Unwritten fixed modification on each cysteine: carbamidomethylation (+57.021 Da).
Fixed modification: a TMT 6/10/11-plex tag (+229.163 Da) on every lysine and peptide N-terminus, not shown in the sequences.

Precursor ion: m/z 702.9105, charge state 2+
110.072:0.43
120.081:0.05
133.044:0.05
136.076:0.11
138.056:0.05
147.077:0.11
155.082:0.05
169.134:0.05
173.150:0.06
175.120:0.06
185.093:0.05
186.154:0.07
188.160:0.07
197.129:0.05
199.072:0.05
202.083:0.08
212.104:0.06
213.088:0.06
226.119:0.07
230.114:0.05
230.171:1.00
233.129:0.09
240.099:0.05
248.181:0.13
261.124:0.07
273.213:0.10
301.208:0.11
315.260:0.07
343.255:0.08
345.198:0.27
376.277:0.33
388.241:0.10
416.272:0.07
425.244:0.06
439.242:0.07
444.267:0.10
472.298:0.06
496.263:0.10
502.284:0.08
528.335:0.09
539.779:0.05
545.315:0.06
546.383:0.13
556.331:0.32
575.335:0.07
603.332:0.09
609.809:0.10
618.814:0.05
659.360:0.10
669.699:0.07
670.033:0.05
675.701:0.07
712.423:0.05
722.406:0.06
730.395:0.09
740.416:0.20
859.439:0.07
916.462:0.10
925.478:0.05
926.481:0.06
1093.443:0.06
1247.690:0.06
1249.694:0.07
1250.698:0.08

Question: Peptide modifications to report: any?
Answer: Yes. To report: deamidation on N1.

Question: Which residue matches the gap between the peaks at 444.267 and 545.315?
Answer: The spacing comes out at 101.048. That corresponds to threonine (T), residue mass 101.048.

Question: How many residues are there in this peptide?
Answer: It contains 9 residues.

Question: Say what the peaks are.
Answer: 376.277 [y1] | 546.383 [y3] | 345.198 [b1] | 444.267 [b2] | 545.315 [b3] | 659.360 [b4] | 730.395 [b5] | 859.439 [b6] | 916.462 [b7] | 416.272 [a2] | 230.171 [cleaved tag]

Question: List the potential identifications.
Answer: {"N(deam)VTNAEGIK": "99%"}

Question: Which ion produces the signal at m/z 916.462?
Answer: m/z 916.462 = b7; the first 7 residues (NVTNAEG), charge 1+.

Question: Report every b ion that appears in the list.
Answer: b1, b2, b3, b4, b5, b6 and b7.

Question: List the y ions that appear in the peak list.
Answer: y1 and y3.

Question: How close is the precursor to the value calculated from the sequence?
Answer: Theory gives m/z 702.9086; the error is then +2.7 ppm.